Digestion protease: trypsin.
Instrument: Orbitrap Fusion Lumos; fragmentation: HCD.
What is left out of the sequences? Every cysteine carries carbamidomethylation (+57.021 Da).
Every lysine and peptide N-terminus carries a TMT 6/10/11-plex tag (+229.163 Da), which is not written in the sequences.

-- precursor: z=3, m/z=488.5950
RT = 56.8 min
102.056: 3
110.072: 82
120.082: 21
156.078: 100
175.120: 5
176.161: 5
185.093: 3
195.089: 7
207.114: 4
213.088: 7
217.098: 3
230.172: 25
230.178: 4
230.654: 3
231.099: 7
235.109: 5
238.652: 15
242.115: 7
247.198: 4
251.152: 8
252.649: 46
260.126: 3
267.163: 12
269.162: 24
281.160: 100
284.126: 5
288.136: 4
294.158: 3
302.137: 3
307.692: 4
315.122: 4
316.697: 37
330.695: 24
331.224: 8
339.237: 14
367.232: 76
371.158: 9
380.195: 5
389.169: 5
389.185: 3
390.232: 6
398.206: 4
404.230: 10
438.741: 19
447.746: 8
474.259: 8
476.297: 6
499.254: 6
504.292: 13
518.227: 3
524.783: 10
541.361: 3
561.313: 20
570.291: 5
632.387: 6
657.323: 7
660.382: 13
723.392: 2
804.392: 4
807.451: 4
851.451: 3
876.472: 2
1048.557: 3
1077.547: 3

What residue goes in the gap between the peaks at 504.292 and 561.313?
Gap 57.021: glycine (G), residue mass 57.021.

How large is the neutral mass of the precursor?
That works out to 1462.763 Da: (m/z − 1.00728) × 3.

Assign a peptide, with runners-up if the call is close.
{"HHGVFSATELH": 0.99}

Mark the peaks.
156.078 [y1] | 281.160 [b3²⁺] | 110.072 [imm(H)] | 367.232 [b1] | 252.649 [b2²⁺] | 230.172 [tag ion] | 330.695 [b4²⁺] | 269.162 [y2] | 120.082 [imm(F)] | 561.313 [b3] | 438.741 [b6-H2O²⁺] | 339.237 [a1] | 660.382 [b4] | 504.292 [b2] | 404.230 [b5²⁺] | 524.783 [b8-H2O²⁺] | 474.259 [b7-H2O²⁺] | 251.152 [y2-H2O] | 447.746 [b6²⁺] | 195.089 [int HG] | 657.323 [y6] | 213.088 [int TE-H2O] | 242.115 [int SAT-H2O] | 231.099 [int TE] | 632.387 [a4] | 499.254 [y4] | 476.297 [a2] | 389.169 [int SATE] | 570.291 [y5] | 235.109 [int FS] | 284.126 [int ATE-H2O] | 380.195 [y3-H2O] | 804.392 [y7] | 398.206 [y3] | 207.114 [int FS-CO] | 807.451 [b5] | 260.126 [int SAT] | 217.098 [int FS-H2O] | 102.056 [imm(E)] | 1048.557 [b8-H2O] | 302.137 [int ATE] | 294.158 [int HGV] | 876.472 [b6-H2O]

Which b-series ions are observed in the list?
b1, b2, b3, b4, b5 and b6.

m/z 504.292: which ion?
The ion observed at m/z 504.292 is b2. It represents the first 2 residues (HH), charge 1+.